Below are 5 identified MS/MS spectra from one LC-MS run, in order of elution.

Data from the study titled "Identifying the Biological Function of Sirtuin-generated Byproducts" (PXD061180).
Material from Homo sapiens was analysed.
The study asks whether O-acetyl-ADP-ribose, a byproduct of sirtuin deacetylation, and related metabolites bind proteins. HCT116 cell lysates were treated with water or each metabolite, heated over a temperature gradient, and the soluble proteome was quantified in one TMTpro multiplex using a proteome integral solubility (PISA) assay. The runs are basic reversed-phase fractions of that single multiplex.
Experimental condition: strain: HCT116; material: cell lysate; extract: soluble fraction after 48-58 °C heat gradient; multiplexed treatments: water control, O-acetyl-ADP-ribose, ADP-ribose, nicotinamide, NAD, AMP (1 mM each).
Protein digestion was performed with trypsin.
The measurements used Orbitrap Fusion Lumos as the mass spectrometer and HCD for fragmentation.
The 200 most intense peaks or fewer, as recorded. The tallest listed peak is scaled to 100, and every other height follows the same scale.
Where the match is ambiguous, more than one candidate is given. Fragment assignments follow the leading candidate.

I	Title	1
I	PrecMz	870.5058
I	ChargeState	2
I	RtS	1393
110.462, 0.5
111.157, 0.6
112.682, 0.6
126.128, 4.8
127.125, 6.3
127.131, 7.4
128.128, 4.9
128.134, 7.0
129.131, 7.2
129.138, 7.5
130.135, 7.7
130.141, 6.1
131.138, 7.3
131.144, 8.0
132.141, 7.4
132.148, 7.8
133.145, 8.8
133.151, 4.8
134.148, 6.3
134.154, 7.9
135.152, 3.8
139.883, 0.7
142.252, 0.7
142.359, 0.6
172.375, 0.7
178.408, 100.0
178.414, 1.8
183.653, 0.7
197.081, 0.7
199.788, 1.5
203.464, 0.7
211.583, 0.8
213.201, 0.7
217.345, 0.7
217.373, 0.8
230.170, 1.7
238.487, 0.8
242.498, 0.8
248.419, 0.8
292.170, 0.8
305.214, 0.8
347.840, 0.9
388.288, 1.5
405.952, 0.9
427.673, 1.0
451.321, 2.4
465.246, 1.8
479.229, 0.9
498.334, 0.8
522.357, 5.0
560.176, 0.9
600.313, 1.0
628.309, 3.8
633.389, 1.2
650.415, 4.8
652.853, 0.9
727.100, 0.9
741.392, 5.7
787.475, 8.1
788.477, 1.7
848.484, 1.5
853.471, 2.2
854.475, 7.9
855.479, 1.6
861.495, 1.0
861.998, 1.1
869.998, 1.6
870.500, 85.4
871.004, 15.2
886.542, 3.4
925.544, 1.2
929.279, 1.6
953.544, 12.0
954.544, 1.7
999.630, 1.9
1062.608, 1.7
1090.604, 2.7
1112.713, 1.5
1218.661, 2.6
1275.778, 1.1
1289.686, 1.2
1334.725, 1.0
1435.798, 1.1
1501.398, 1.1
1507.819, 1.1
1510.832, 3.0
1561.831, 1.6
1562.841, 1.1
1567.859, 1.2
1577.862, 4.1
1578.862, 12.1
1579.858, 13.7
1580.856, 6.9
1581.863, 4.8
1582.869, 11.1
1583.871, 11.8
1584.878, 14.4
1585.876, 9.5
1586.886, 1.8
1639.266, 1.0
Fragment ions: [(451.321, "y1+ +K[TMTpro]"), (522.357, "y2+ +A"), (650.415, "y3+ +Q"), (787.475, "y4+ +H"), (886.542, "y5+ +V"), (999.630, "y6+ +L"), (1112.713, "y7+ +L"), (1275.778, "y8+ +Y"), (465.246, "b1+ +[TMTpro]-C[Carbamidomethyl]"), (628.309, "b2+ +Y"), (741.392, "b3+ +L"), (854.475, "b4+ +L"), (953.544, "b5+ +V"), (1090.604, "b6+ +H"), (1218.661, "b7+ +Q"), (633.389, "y3-NH3+"), (600.313, "a2+"), (925.544, "a5+"), (1062.608, "a6+"), (305.214, "tag ion"), (126.128, "reporter"), (127.125, "reporter"), (127.131, "reporter"), (128.128, "reporter"), (128.134, "reporter"), (129.131, "reporter"), (129.138, "reporter"), (130.135, "reporter"), (130.141, "reporter"), (131.138, "reporter"), (131.144, "reporter"), (132.141, "reporter"), (132.148, "reporter"), (133.145, "reporter"), (133.151, "reporter"), (134.148, "reporter"), (134.154, "reporter"), (135.152, "reporter"), (788.477, "y4+ M+1"), (855.479, "b4+ M+1"), (954.544, "b5+ M+1")]
Putative IDs:
1. [TMTpro]-C[Carbamidomethyl]YLLVHQAK[TMTpro], probability 0.99
Chemical formula: C67[13C]14H132N16[15N]4O19S
Calculated mass: 1739.0049 Da
Share of listed intensity explained: 37%
Bond coverage: 8 of 8
Residues whose order the peaks leave open: none

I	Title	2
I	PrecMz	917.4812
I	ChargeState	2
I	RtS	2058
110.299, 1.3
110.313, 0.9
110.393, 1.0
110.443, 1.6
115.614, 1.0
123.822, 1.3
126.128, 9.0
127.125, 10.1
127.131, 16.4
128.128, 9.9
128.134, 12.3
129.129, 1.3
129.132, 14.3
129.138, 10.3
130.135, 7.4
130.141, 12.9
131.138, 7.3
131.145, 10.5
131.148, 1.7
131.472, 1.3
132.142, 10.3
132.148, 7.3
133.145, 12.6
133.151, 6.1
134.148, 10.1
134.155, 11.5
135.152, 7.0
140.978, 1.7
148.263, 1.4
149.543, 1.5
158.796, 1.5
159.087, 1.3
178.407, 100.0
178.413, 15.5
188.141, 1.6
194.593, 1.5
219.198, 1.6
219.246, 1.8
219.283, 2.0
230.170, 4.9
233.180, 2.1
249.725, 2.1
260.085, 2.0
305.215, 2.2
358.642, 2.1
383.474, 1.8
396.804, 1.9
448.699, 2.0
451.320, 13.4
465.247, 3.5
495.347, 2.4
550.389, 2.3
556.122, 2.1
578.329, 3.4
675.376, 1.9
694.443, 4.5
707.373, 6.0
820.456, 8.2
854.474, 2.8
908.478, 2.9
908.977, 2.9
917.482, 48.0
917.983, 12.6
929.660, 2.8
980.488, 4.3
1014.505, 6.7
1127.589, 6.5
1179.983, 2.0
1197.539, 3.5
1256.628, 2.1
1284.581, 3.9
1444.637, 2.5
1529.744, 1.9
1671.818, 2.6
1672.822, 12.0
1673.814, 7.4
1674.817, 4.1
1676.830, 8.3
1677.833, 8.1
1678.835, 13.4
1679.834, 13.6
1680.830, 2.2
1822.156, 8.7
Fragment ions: [(451.320, "y1+ +K[TMTpro]"), (550.389, "y2+ +V"), (694.443, "y4+ +GS"), (854.474, "y5+ +C[Carbamidomethyl]"), (1014.505, "y6+ +C[Carbamidomethyl]"), (1127.589, "y7+ +L"), (1256.628, "y8+ +E"), (465.247, "b1+ +[TMTpro]-C[Carbamidomethyl]"), (578.329, "b2+ +I"), (707.373, "b3+ +E"), (820.456, "b4+ +L"), (980.488, "b5+ +C[Carbamidomethyl]"), (1197.539, "b7+ +C[Carbamidomethyl]G"), (1284.581, "b8+ +S"), (908.478, "precursor-H2O++"), (917.482, "precursor++"), (305.215, "tag ion"), (126.128, "reporter"), (127.125, "reporter"), (127.131, "reporter"), (128.128, "reporter"), (128.134, "reporter"), (129.129, "reporter"), (129.132, "reporter"), (129.138, "reporter"), (130.135, "reporter"), (130.141, "reporter"), (131.138, "reporter"), (131.145, "reporter"), (131.148, "reporter"), (132.142, "reporter"), (132.148, "reporter"), (133.145, "reporter"), (133.151, "reporter"), (134.148, "reporter"), (134.155, "reporter"), (135.152, "reporter"), (908.977, "precursor-H2O++ M+1"), (917.983, "precursor++ M+1")]
Putative IDs:
1. [TMTpro]-C[Carbamidomethyl]IELC[Carbamidomethyl]C[Carbamidomethyl]GSVK[TMTpro], probability 0.99
Chemical formula: C64[13C]14H134N16[15N]4O23S3
Calculated mass: 1832.9444 Da
Share of listed intensity explained: 56%
Bond coverage: 9 of 9
Residues whose order the peaks leave open: none

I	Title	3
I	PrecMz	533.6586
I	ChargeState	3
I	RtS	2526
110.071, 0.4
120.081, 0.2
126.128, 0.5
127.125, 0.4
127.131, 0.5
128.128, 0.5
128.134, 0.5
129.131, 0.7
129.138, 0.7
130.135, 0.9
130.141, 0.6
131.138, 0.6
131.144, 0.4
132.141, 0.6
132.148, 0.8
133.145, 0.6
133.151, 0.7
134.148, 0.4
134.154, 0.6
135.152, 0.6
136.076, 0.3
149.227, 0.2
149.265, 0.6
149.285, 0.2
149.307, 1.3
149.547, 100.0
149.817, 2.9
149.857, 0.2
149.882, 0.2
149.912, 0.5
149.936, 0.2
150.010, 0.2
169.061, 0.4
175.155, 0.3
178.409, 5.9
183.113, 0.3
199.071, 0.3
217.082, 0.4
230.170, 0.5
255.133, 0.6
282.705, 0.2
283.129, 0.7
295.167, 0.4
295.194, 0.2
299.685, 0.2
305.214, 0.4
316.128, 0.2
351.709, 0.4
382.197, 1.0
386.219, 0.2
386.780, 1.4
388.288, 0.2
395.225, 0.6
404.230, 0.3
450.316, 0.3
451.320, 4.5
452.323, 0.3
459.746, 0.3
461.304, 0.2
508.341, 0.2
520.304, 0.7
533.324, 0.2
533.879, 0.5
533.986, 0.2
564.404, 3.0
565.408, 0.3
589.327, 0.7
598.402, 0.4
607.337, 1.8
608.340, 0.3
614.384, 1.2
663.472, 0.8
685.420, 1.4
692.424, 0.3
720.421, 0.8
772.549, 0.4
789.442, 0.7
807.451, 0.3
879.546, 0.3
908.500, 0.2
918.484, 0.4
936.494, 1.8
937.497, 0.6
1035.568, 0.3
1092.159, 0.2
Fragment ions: [(451.320, "y1+ +K[TMTpro]"), (564.404, "y2+ +L"), (282.705, "y2++"), (663.472, "y3+ +V"), (879.546, "y5+ +SE"), (520.304, "b2+ +[TMTpro]-SQ"), (607.337, "b3+ +S"), (720.421, "b4+ +L"), (807.451, "b5+ +S"), (936.494, "b6+ +E"), (1035.568, "b7+ +V"), (589.327, "b3-H2O+"), (789.442, "b5-H2O+"), (918.484, "b6-H2O+"), (692.424, "a4+"), (908.500, "a6+"), (305.214, "tag ion"), (126.128, "reporter"), (127.125, "reporter"), (127.131, "reporter"), (128.128, "reporter"), (128.134, "reporter"), (129.131, "reporter"), (129.138, "reporter"), (130.135, "reporter"), (130.141, "reporter"), (131.138, "reporter"), (131.144, "reporter"), (132.141, "reporter"), (132.148, "reporter"), (133.145, "reporter"), (133.151, "reporter"), (134.148, "reporter"), (134.154, "reporter"), (135.152, "reporter"), (452.323, "y1+ M+1"), (565.408, "y2+ M+1"), (608.340, "b3+ M+1"), (937.497, "b6+ M+1")]
Putative IDs:
1. [TMTpro]-SQSLSEVLK[TMTpro], probability 0.90
Chemical formula: C58[13C]14H125N13[15N]4O22
Calculated mass: 1597.9536 Da
Share of listed intensity explained: 19%
Bond coverage: 7 of 8
Residues whose order the peaks leave open: S1-Q2

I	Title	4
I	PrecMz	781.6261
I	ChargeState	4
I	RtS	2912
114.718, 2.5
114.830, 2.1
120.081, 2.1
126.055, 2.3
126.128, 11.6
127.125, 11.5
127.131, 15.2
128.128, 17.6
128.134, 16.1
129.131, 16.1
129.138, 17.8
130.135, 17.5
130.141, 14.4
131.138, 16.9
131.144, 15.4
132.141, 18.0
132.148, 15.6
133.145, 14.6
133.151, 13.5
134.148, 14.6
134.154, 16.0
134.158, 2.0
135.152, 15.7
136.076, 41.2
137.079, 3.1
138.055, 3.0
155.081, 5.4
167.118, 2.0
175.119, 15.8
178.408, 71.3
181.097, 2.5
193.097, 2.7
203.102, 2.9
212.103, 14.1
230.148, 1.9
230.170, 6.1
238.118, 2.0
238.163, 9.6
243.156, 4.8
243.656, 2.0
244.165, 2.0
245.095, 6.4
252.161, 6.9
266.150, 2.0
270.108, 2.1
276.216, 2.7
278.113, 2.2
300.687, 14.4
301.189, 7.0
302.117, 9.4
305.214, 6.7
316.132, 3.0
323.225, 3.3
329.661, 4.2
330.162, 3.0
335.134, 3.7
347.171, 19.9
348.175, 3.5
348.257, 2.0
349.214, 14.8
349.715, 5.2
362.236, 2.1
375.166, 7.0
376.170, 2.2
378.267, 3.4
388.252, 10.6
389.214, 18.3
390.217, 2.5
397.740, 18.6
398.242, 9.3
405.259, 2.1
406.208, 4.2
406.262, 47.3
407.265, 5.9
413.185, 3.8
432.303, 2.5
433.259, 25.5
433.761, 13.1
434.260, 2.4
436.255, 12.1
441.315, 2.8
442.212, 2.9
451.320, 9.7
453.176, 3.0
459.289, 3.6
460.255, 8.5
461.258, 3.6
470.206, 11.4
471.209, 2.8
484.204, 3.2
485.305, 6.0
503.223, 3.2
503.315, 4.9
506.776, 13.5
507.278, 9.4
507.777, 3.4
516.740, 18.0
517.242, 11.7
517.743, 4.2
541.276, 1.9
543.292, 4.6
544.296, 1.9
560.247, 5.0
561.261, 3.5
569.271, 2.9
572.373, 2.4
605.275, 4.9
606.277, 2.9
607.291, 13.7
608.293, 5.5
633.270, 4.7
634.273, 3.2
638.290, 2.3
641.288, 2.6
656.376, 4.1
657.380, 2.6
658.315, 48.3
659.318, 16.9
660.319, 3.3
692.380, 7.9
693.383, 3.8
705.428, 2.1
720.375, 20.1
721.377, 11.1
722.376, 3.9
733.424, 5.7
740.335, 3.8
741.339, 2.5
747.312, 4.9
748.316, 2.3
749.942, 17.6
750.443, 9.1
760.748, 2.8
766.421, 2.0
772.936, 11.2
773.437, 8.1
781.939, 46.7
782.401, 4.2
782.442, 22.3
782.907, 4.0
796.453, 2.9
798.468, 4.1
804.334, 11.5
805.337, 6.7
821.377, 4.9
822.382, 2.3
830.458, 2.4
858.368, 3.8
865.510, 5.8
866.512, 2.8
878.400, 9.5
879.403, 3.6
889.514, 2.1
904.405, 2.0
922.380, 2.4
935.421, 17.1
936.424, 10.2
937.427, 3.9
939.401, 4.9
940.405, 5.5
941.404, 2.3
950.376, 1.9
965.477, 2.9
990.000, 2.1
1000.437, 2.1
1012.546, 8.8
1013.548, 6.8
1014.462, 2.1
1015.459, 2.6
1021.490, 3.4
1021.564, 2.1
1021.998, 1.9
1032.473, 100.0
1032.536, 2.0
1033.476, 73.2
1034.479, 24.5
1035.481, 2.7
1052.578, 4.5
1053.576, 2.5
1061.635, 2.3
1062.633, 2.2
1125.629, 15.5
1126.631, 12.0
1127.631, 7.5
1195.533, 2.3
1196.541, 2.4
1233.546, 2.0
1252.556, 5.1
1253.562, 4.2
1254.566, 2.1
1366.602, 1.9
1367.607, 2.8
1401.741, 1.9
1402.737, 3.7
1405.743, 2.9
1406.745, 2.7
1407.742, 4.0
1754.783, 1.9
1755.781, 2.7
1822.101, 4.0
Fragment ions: [(175.119, "y1+ +R"), (389.214, "y3+ +VD"), (561.261, "y5+ +GD"), (658.315, "y6+ +P"), (329.661, "y6++"), (821.377, "y7+ +Y"), (878.400, "y8+ +G"), (935.421, "y9+ +G"), (1032.473, "y10+ +P"), (516.740, "y10++"), (1195.533, "y11+ +Y"), (1252.556, "y12+ +G"), (1366.602, "y13+ +N"), (1754.783, "y17+"), (406.262, "b1+ +[TMTpro]-T"), (503.315, "b2+ +P"), (865.510, "b6+"), (1012.546, "b7+ +M[Oxidation]"), (1125.629, "b8+ +I"), (641.288, "y6-NH3+"), (1014.462, "y10-H2O+"), (485.305, "b2-H2O+"), (1061.635, "b8-CH4SO+"), (378.267, "a1+"), (572.373, "a3+"), (155.081, "int(GP)"), (212.103, "int(PGG)"), (245.095, "int(PM[Oxidation])"), (266.150, "int(PPA)"), (270.108, "int(PGD)"), (278.113, "int(YN)"), (302.117, "int(PM[Oxidation]G)"), (316.132, "int(PAM[Oxidation])"), (335.134, "int(YNG)"), (375.166, "int(GYPG)"), (413.185, "int(PPAM[Oxidation])"), (460.255, "int(PPPPA)"), (470.206, "int(PM[Oxidation]GPA)"), (484.204, "int(PGDVD)"), (503.223, "int(PAYNG)"), (607.291, "int(PPPPAM[Oxidation])"), (633.270, "int(PM[Oxidation]GPAY)"), (136.076, "imm(Y)"), (305.214, "tag ion"), (126.128, "reporter"), (127.125, "reporter"), (127.131, "reporter"), (128.128, "reporter"), (128.134, "reporter"), (129.131, "reporter"), (129.138, "reporter"), (130.135, "reporter"), (130.141, "reporter"), (131.138, "reporter"), (131.144, "reporter"), (132.141, "reporter"), (132.148, "reporter"), (133.145, "reporter"), (133.151, "reporter"), (134.148, "reporter"), (134.154, "reporter"), (134.158, "reporter"), (135.152, "reporter"), (137.079, "imm(Y) M+1"), (330.162, "y6++ M+1"), (376.170, "int(GYPG) M+1"), (390.217, "y3+ M+1"), (407.265, "b1+ M+1"), (461.258, "int(PPPPA) M+1"), (471.209, "int(PM[Oxidation]GPA) M+1"), (517.242, "y10++ M+1"), (517.743, "y10++ M+2"), (608.293, "int(PPPPAM[Oxidation]) M+1"), (634.273, "int(PM[Oxidation]GPAY) M+1"), (659.318, "y6+ M+1"), (660.319, "y6+ M+2"), (822.382, "y7+ M+1"), (866.512, "b6+ M+1"), (879.403, "y8+ M+1"), (936.424, "y9+ M+1"), (937.427, "y9+ M+2"), (1013.548, "b7+ M+1"), (1015.459, "y10-H2O+ M+1"), (1033.476, "y10+ M+1"), (1034.479, "y10+ M+2"), (1035.481, "y10+ M+3"), (1062.633, "b8-CH4SO+ M+1"), (1126.631, "b8+ M+1"), (1127.631, "b8+ M+2"), (1196.541, "y11+ M+1"), (1253.562, "y12+ M+1"), (1254.566, "y12+ M+2"), (1367.607, "y13+ M+1"), (1755.781, "y17+ M+1")]
Putative IDs:
1. [TMTpro]-TPPPPAM[Oxidation]IPM[Oxidation]GPAYNGYPGGYPGDVDR, probability 0.99
Chemical formula: C134[13C]7H208N32[15N]2O42S2
Calculated mass: 3122.4802 Da
Share of listed intensity explained: 60%
Bond coverage: 17 of 26
Residues whose order the peaks leave open: P3-A6, P9-M10, G11-Y14, G23-D24, V25-D26

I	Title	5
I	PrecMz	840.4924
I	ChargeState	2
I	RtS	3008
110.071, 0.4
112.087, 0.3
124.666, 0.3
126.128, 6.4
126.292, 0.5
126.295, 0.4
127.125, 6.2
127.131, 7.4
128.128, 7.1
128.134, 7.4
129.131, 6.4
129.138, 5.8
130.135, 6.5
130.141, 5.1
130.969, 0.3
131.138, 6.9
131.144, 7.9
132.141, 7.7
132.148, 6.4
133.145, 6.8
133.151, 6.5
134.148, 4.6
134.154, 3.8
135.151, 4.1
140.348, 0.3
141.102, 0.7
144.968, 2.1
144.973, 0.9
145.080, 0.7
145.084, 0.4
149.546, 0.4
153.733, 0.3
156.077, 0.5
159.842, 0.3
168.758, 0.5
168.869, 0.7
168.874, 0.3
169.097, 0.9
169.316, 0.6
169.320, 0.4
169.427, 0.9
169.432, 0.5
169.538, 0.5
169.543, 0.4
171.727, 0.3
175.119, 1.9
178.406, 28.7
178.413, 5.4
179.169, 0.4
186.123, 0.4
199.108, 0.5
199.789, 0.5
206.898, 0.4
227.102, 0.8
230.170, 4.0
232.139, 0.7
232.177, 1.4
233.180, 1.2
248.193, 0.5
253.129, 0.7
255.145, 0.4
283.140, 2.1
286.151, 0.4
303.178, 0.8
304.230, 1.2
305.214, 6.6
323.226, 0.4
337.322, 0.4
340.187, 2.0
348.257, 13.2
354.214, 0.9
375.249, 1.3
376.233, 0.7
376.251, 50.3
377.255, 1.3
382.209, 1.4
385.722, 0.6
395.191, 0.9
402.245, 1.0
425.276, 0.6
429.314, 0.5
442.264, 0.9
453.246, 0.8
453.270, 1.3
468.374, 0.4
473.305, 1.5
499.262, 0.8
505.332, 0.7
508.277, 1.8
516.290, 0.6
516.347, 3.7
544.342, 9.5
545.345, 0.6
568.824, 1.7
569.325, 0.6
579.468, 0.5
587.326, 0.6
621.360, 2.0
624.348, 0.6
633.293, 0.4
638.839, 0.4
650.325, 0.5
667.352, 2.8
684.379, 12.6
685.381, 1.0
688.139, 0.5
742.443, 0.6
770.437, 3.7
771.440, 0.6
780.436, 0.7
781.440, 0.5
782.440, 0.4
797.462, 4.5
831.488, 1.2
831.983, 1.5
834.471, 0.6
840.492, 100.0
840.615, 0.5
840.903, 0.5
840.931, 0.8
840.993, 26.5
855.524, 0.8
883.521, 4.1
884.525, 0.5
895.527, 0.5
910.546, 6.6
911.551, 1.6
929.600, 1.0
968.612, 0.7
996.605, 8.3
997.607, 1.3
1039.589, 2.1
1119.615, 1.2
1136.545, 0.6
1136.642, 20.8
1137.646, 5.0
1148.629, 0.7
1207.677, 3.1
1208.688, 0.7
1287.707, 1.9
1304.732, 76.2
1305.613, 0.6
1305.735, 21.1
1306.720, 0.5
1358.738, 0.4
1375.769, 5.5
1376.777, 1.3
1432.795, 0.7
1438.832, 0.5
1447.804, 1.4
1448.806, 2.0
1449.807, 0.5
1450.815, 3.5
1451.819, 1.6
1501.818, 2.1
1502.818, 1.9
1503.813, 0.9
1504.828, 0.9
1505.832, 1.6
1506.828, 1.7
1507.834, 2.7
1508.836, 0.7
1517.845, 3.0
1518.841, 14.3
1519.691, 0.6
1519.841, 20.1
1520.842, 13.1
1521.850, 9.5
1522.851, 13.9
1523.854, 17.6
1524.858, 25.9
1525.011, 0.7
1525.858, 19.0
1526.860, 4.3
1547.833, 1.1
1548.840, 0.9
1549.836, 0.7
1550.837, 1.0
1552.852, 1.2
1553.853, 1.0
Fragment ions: [(175.119, "y1+ +R"), (232.139, "y2+ +G"), (303.178, "y3+ +A"), (402.245, "y4+ +V"), (516.290, "y5+ +N"), (587.326, "y6+ +A"), (684.379, "y7+ +P"), (797.462, "y8+ +L"), (910.546, "y9+ +L"), (1039.589, "y10+ +E"), (1136.642, "y11+ +P"), (568.824, "y11++"), (1207.677, "y12+ +A"), (1304.732, "y13+ +P"), (376.251, "b1+ +[TMTpro]-A"), (473.305, "b2+ +P"), (544.342, "b3+ +A"), (770.437, "b5+ +PE"), (883.521, "b6+ +L"), (996.605, "b7+ +L"), (286.151, "y3-NH3+"), (499.262, "y5-NH3+"), (667.352, "y7-NH3+"), (780.436, "y8-NH3+"), (1119.615, "y11-NH3+"), (1287.707, "y13-NH3+"), (348.257, "a1+"), (516.347, "a3+"), (742.443, "a5+"), (855.524, "a6+"), (968.612, "a7+"), (831.488, "precursor-H2O++"), (831.983, "precursor-NH3++"), (840.492, "precursor++"), (141.102, "int(PA-CO)"), (169.097, "int(PA)"), (199.108, "int(PE-CO)"), (227.102, "int(PE)"), (283.140, "int(PAN)"), (340.187, "int(PEL)"), (382.209, "int(PANV)"), (395.191, "int(PAPE)"), (453.246, "int(PANVA)"), (453.270, "int(PELL)"), (508.277, "int(PAPEL)"), (621.360, "int(PAPELL)"), (112.087, "imm(R-NH3)"), (305.214, "tag ion"), (126.128, "reporter"), (127.125, "reporter"), (127.131, "reporter"), (128.128, "reporter"), (128.134, "reporter"), (129.131, "reporter"), (129.138, "reporter"), (130.135, "reporter"), (130.141, "reporter"), (131.138, "reporter"), (131.144, "reporter"), (132.141, "reporter"), (132.148, "reporter"), (133.145, "reporter"), (133.151, "reporter"), (134.148, "reporter"), (134.154, "reporter"), (135.151, "reporter"), (377.255, "b1+ M+1"), (545.345, "b3+ M+1"), (569.325, "y11++ M+1"), (685.381, "y7+ M+1"), (771.440, "b5+ M+1"), (781.440, "y8-NH3+ M+1"), (782.440, "y8-NH3+ M+2"), (884.525, "b6+ M+1"), (911.551, "y9+ M+1"), (997.607, "b7+ M+1"), (1137.646, "y11+ M+1"), (1208.688, "y12+ M+1"), (1305.735, "y13+ M+1")]
Putative IDs:
1. [TMTpro]-APAPELLPANVAGR, probability 0.99
Chemical formula: C69[13C]7H127N19[15N]2O21
Calculated mass: 1678.9691 Da
Share of listed intensity explained: 65%
Bond coverage: 13 of 13
Residues whose order the peaks leave open: none